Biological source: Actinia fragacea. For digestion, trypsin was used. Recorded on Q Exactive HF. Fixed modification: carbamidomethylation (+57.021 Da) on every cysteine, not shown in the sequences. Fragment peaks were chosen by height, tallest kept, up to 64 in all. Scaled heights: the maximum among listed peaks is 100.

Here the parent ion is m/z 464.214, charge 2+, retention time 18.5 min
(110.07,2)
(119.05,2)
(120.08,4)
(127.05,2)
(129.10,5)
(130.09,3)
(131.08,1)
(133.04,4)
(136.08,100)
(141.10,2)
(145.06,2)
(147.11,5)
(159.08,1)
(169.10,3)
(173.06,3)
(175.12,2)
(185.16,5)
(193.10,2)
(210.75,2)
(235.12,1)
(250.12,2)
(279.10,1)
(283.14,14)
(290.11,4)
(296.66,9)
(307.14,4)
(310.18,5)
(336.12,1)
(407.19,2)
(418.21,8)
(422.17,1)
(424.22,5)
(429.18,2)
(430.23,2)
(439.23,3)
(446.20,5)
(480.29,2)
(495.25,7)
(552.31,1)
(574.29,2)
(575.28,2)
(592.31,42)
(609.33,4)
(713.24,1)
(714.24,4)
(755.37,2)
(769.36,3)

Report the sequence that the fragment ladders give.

Charge 2+ and m/z 464.214 put the neutral mass of the precursor at 926.413 Da.

y ions in order from the C-terminus, measured from water plus a proton (19.018):
y1 147.11: +128.09 = K
y2 310.18: +163.07 = Y
y3 424.22: +114.04 = N
y4 495.25: +71.03 = A
y5 592.31: +97.06 = P
y6 755.37: +163.06 = Y
Last y ion to MH+: 172.05 = perhaps D + G (order unknown)

Take a proton (1.007) as the start and read the b series from the N-terminus:
b2 173.06: +172.05 = perhaps D + G (order unknown)
b3 336.12: +163.06 = Y

Sequence with mass gaps: (172.05 Da)YPANYK.

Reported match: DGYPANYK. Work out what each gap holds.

DG weighs 172.048, for the gap of 172.05.
Whole peptide: calculated 926.413 Da, measured 926.413.

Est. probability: 99%
Peaks accounted for:
- 136.08: imm. Y
- 592.31: y5
- 283.14: internal PAN
- 296.66: y5++
- 495.25: y4
- 424.22: y3
- 129.10: y1-H2O
- 446.20: internal YPAN
- 147.11: y1
- 310.18: y2
- 169.10: internal PA
- 130.09: y1-NH3
- 173.06: b2
- 407.19: y3-NH3
- 145.06: a2
- 755.37: y6
- 575.28: y5-NH3
- 141.10: internal PA-CO
- 336.12: b3